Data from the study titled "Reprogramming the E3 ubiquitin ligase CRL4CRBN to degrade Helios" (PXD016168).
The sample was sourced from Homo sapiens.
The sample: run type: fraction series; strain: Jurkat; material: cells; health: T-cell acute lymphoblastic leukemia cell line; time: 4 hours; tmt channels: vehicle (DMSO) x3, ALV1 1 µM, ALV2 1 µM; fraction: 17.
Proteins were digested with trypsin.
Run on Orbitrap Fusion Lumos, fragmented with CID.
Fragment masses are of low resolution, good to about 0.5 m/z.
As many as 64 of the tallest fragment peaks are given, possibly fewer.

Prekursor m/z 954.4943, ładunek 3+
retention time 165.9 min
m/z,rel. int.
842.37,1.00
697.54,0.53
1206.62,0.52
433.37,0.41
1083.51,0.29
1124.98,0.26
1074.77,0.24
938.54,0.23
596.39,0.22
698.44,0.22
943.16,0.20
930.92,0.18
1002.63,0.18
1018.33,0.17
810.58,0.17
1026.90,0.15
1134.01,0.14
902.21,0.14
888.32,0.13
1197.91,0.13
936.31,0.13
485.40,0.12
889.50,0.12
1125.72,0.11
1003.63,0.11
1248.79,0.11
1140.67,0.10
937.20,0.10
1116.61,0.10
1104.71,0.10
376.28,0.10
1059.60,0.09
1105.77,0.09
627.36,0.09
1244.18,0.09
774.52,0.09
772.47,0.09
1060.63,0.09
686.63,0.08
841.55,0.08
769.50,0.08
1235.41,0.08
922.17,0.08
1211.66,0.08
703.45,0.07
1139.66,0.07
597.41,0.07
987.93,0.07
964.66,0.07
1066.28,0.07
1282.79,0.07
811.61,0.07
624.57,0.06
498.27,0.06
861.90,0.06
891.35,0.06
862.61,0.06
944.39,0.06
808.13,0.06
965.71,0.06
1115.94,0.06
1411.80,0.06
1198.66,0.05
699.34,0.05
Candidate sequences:
  (tmt)-GVVSMANNGPNTNGSQFFITYGK(tmt) - confident, 99%
PTMs: a TMT 6/10/11-plex tag on the N-terminus and a TMT 6/10/11-plex tag on K23; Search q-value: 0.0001; Protein match: Peptidyl-prolyl cis-trans isomerase-like 3 (PPIL3, Q9H2H8); Organism: Homo sapiens; Precursor neutral mass: 2860.461 Da; Order taken from the database: G1-V3, S4-M5, P10-T12, N13-Q16
Peak identities:
  376.28 y1
  433.37 y2
  485.40 b3
  596.39 y3
  597.41 y3 13C
  686.63 b12++
  697.54 y4
  698.44 y4 13C
  703.45 b5
  774.52 b6
  810.58 y5
  811.61 y5 13C
  902.21 y14++
  930.92 y15++
  1002.63 b8
  1003.63 b8 13C
  1026.90 b18++
  1059.60 b9
  1083.51 b19++
  1104.71 y7
  1134.01 b20++
  1139.66 b10-NH3